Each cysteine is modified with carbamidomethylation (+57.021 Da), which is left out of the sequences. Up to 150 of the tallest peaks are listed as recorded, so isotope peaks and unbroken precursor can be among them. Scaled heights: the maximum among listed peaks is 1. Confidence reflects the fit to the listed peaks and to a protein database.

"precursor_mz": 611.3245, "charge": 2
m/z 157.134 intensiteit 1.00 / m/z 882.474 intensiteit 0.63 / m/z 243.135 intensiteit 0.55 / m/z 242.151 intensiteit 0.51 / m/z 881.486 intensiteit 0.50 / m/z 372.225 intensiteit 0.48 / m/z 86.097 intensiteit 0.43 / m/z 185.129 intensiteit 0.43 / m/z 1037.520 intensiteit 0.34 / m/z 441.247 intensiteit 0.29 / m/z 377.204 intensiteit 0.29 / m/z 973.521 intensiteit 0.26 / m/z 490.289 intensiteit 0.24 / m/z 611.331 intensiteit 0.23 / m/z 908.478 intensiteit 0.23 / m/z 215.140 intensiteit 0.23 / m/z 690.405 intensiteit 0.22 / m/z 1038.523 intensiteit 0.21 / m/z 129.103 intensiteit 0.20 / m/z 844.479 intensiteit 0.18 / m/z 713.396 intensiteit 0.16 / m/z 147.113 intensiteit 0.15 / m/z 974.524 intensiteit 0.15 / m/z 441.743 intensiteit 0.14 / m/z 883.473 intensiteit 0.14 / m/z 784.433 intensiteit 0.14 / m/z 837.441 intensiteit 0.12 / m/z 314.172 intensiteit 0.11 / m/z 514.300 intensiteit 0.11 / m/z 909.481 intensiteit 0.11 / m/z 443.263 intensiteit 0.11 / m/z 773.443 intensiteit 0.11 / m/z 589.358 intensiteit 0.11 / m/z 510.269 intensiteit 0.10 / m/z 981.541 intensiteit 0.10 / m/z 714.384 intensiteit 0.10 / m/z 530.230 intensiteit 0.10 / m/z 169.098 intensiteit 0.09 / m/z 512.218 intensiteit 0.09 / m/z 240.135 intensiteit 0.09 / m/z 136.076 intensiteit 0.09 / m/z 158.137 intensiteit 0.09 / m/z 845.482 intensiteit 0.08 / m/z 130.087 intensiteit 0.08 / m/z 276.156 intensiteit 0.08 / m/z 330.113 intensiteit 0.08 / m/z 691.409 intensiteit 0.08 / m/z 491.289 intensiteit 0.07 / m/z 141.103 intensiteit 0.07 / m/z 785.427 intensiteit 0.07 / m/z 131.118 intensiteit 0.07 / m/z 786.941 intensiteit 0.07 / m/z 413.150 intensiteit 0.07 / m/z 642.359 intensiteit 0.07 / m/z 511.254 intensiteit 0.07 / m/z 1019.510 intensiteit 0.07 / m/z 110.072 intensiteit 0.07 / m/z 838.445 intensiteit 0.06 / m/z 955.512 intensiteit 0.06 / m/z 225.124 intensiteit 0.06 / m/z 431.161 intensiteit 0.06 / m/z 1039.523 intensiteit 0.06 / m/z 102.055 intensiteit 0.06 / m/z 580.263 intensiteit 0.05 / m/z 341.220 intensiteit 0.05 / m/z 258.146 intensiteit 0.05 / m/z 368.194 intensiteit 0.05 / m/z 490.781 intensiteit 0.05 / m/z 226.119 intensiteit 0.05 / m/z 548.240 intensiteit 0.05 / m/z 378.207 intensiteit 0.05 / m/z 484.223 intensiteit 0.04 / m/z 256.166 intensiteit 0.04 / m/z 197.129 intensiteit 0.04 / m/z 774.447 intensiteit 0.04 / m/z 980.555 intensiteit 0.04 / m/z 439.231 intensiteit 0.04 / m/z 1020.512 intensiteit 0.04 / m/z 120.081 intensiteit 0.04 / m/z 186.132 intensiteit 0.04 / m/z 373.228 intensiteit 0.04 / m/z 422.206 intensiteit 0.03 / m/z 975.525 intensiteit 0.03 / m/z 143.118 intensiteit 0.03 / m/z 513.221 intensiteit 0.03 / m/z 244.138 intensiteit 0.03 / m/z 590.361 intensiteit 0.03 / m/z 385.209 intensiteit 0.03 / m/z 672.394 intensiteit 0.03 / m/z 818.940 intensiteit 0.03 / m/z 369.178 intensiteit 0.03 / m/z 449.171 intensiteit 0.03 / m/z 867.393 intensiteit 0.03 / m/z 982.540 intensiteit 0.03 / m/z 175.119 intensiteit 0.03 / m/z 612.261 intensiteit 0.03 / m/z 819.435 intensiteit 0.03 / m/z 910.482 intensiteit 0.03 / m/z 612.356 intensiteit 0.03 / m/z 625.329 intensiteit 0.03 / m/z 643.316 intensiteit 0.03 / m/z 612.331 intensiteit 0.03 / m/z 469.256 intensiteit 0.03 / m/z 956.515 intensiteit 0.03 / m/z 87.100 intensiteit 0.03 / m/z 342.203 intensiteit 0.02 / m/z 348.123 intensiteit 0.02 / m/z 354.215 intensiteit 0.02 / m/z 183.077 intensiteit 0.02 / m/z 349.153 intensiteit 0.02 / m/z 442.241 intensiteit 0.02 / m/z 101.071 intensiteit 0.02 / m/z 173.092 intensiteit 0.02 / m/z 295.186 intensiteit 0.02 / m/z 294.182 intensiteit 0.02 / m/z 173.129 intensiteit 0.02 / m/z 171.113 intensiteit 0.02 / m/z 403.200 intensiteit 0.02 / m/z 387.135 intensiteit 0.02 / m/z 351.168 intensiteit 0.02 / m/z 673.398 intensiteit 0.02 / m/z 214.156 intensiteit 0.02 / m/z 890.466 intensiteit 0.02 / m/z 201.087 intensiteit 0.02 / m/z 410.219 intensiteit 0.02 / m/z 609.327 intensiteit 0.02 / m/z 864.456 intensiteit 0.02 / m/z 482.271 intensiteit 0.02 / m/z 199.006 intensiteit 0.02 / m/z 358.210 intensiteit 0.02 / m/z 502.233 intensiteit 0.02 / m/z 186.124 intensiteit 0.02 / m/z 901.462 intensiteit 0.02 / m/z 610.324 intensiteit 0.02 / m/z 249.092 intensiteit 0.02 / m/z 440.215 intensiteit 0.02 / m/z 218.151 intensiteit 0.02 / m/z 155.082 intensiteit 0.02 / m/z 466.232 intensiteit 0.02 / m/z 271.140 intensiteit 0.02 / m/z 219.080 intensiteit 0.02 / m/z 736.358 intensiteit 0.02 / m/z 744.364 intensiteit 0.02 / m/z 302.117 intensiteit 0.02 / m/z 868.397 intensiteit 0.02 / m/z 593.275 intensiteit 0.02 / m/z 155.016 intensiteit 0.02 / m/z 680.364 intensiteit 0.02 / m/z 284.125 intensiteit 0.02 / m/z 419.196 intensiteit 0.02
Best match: AIEAM(ox)TVITEK, 0.99
Modifications: oxidation on M5
Elemental formula: C52H92N12O19S
Theoretical neutral mass: 1220.6322 Da
Error: +1.8 ppm
Cleavages seen: 9 of 10
Neutral mass: 1220.634 Da
Explained peaks:
86.097 imm. L/I
87.100 imm. L/I isotope
102.055 imm. E
129.103 y1-H2O+
130.087 y1-NH3+
147.113 y1+
157.134 a2+
158.137 a2+ isotope
185.129 b2+
186.132 b2+ isotope
258.146 y2-H2O+
276.156 y2+
295.186 y5++
314.172 b3+
330.113 int EAM(ox)-H2O
348.123 int EAM(ox)
377.204 y3+
378.207 y3+ isotope
385.209 b4+
410.219 y7-H2O++
419.196 int AM(ox)TV
449.171 int EAM(ox)T
490.289 y4+
491.289 y4+ isotope
589.358 y5+
590.361 y5+ isotope
611.331 parent++
672.394 y6-H2O+
673.398 y6-H2O+ isotope
690.405 y6+
691.409 y6+ isotope
773.443 y7-CH4SO+
774.447 y7-CH4SO+ isotope
837.441 y7+
838.445 y7+ isotope
844.479 y8-CH4SO+
845.482 y8-CH4SO+ isotope
890.466 y8-H2O+
908.478 y8+
909.481 y8+ isotope
910.482 y8+ 2nd isotope
973.521 y9-CH4SO+
974.524 y9-CH4SO+ isotope
975.525 y9-CH4SO+ 2nd isotope
1019.510 y9-H2O+
1020.512 y9-H2O+ isotope
1037.520 y9+
1038.523 y9+ isotope
1039.523 y9+ 2nd isotope

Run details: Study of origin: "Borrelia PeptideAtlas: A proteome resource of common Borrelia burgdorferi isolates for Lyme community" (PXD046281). Sample: Borreliella burgdorferi. Sample details: run type: fraction series; strain: B31-5A4; extract: total proteome, high pH reversed-phase fractionation; fraction: fraction 13.